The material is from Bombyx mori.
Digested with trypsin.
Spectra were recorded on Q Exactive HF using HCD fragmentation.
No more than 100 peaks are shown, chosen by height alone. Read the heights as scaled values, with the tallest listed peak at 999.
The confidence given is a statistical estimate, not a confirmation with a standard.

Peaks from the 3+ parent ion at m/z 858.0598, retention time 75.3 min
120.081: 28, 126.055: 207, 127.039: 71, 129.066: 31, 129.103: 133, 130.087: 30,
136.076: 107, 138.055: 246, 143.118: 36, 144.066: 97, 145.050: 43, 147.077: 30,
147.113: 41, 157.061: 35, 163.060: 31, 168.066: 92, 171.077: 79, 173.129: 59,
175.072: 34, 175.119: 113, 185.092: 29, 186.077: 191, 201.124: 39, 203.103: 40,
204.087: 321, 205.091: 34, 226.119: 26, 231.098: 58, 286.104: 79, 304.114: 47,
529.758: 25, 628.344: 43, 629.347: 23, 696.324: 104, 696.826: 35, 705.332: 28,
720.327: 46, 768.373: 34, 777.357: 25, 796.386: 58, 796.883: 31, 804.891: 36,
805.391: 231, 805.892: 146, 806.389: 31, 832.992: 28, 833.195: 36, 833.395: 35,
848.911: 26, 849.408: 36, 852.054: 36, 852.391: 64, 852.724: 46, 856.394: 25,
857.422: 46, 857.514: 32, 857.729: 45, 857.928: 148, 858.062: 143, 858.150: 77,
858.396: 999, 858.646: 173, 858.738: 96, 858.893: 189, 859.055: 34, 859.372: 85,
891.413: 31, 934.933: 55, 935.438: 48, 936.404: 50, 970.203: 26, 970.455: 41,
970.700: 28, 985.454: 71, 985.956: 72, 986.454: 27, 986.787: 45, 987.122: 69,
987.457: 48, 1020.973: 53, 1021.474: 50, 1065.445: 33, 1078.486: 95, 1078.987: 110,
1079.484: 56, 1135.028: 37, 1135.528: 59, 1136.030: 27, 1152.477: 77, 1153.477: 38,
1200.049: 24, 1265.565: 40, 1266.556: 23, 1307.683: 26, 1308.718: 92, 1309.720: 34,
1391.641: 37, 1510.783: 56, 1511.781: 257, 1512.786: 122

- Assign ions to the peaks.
  175.119 -> y1; 720.327 -> y6; 936.404 -> y8; 1065.445 -> y9; 1152.477 -> y10; 1265.565 -> y11; 891.413 -> y16++; 934.933 -> y17++; 985.454 -> y18++; 1020.973 -> y19++; 1078.486 -> y20++; 1135.028 -> y21++; 175.072 -> b2; 304.114 -> b3; 157.061 -> b2-H2O; 286.104 -> b3-H2O; 147.077 -> a2; 852.054 -> precursor-H2O+++; 858.062 -> precursor+++; 852.391 -> precursor-H2O+++ isotope; 852.724 -> precursor-H2O+++ 2nd isotope; 935.438 -> y17++ isotope; 985.956 -> y18++ isotope; 986.454 -> y18++ 2nd isotope; 1021.474 -> y19++ isotope; 1078.987 -> y20++ isotope; 1079.484 -> y20++ 2nd isotope; 1135.528 -> y21++ isotope; 1136.030 -> y21++ 2nd isotope; 1153.477 -> y10 isotope

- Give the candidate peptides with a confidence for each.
  SSELDATSATTDKLSESESENSQR
How sure: very strong, 99%

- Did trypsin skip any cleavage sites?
  It contains 1, located after K13.